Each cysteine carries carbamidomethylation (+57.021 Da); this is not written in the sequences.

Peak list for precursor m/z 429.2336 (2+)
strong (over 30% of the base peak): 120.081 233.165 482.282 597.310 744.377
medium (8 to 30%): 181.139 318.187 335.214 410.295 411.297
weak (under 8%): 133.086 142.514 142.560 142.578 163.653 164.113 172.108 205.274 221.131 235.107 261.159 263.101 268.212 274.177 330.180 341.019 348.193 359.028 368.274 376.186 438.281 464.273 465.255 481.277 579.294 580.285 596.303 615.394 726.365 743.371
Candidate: LFDFPGR[Label:13C(6)]
Assignment confidence: 0.99
Also possible: none
Calculated mass: 856.4539 Da
Error: -1.4 ppm
Share of listed intensity explained: 84%
Bond coverage: 5 of 6
Protein: Protein RCC2 (RCC2, Q9P258)
Order taken from the database: P5-G6
Interpreted peaks:
120.081  imm(F)
164.113  y1-NH3
181.139  y1
221.131  y2-NH3
233.165  a2
235.107  int. FD-CO
261.159  b2
263.101  int. FD
318.187  y3-NH3
335.214  y3
348.193  a3
376.186  b3
464.273  y4-H2O
465.255  y4-NH3
482.282  y4
579.294  y5-H2O
580.285  y5-NH3
597.310  y5
726.365  y6-H2O
744.377  y6

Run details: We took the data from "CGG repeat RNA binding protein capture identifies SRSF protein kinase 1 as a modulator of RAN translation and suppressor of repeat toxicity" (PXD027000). Source organism: Homo sapiens. Conditions of this sample: strain: HEK293T; material: cells; extract: FLAG pull-down of PP7-tagged RNA. The peptides come from proteins digested with trypsin. Instrument: Orbitrap Fusion (fragmentation by HCD).